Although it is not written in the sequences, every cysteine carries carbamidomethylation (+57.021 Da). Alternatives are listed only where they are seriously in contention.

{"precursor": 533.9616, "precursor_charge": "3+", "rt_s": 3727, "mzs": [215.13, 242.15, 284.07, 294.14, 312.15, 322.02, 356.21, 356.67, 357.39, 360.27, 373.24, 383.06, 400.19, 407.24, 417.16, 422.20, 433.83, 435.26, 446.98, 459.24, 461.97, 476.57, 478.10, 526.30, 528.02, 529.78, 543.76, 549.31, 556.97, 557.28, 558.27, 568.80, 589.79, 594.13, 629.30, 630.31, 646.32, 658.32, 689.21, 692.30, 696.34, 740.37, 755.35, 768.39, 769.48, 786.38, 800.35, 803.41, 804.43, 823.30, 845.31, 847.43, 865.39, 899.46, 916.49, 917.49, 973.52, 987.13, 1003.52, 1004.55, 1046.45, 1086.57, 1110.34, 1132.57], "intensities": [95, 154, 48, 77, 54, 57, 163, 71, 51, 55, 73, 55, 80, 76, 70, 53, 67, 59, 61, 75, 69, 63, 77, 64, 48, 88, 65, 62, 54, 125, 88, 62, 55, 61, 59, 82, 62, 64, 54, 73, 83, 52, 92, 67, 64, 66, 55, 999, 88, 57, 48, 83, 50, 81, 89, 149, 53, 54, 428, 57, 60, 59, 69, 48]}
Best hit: LLELQSIGT(-h2o)NNFLR
How sure: 40%
Peak annotations: 356.21 = b_3, 435.26 = y_3, 549.31 = y_4, 557.28 = y_10-H2O^2+, 646.32 = y_5-NH3, 786.38 = y_7-NH3, 803.41 = y_7, 899.46 = y_8-NH3, 916.49 = y_8, 1003.52 = y_9

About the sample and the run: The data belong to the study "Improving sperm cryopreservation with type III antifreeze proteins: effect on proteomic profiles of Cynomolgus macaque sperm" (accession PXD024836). Conditions of this sample: organism: Macaca fascicularis; material: sperm. Digest: trypsin. Source instrument: timsTOF Pro.